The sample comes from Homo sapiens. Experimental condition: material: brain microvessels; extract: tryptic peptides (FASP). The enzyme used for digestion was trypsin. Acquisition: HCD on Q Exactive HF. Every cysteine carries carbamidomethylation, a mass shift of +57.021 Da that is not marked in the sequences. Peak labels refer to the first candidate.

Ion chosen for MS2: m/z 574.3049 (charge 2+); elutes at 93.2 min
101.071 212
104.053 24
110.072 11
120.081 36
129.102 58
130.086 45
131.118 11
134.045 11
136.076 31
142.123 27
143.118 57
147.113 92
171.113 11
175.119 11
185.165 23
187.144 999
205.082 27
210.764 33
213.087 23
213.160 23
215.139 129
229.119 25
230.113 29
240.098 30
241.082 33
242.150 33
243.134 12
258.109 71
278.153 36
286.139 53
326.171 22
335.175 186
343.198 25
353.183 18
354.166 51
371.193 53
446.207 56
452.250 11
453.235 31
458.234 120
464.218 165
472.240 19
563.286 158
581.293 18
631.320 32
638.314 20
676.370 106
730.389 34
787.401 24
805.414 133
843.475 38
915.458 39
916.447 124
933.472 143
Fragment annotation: 187.144 a2, 101.071 imm. Q, 335.175 y3, 464.218 y4, 563.286 y5, 933.472 y8, 805.414 y7, 215.139 b2, 916.447 y8-NH3, 458.234 y8-H2O^2, 676.370 y6, 147.113 y1, 258.109 internal QE, 129.102 y1-H2O, 446.207 y4-H2O, 286.139 internal VEG, 371.193 internal LQE, 130.086 y1-NH3, 915.458 y8-H2O, 278.153 y2, 242.150 internal LQ, 240.098 internal QE-H2O, 230.113 internal QE-CO, 343.198 b3, 229.119 internal VE, 104.053 imm. M, 787.401 y7-H2O, 185.165 internal IV-CO, 213.160 internal IV, 326.171 b3-NH3, 472.240 b4, 353.183 internal LQE-H2O, 243.134 internal EI
Peptide candidates: {"TLQEIVEGMK": "99%"}
Modifications: none
Molecular formula: C49H86N12O17S
Calculated mass: 1146.5955 Da
Mass error: -0.2 ppm
Explained intensity: 85%
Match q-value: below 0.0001
Protein match: Nicotinamide phosphoribosyltransferase (NAMPT, P43490)
Position in protein: 360-369
Neutral mass: 1146.595 Da
Termini: one end was not made by the enzyme